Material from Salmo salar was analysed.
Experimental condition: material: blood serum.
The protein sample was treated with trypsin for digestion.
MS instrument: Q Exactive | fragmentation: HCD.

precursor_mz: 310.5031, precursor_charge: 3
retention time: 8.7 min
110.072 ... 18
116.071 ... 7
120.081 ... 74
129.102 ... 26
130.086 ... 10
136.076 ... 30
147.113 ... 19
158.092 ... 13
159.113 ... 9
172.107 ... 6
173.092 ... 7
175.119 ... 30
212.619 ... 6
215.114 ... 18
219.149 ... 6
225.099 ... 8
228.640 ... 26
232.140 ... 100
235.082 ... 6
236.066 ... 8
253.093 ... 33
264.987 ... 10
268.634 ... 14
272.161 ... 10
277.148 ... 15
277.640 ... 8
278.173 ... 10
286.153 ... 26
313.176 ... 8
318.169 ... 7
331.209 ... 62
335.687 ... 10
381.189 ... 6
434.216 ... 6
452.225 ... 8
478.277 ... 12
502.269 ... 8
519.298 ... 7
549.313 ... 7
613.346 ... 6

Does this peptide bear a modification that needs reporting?
Negative.

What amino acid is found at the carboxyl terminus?
R (arginine).

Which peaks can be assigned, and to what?
- 110.07: immonium H
- 120.08: immonium F
- 158.09: y1-NH3
- 175.12: y1
- 215.11: y2-NH3
- 225.10: a2
- 232.14: y2
- 235.08: b2-H2O
- 253.09: b2
- 272.16: y7+++
- 331.21: y3
- 381.19: b3
- 434.22: b4-H2O
- 452.23: b4
- 478.28: y4
- 549.31: y5

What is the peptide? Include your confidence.
* DHKAFVGR (confident)